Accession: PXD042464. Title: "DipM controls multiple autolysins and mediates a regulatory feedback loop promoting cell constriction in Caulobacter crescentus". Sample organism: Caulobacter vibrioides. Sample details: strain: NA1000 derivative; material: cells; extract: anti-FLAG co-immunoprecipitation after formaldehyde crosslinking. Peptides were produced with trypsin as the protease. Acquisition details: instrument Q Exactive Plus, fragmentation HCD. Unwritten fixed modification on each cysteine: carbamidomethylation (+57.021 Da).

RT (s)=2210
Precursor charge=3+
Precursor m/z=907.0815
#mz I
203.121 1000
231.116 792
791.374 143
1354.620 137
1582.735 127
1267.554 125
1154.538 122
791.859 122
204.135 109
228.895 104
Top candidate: MVLDTCM[Oxidation]ATVGAVSNPDHMNQNLGK [low]
Measured neutral mass: 2718.223 Da
Assigned peaks: 203.121 -> a2+; 231.116 -> b2+; 791.374 -> y15++; 1354.620 -> y12+; 204.135 -> y2+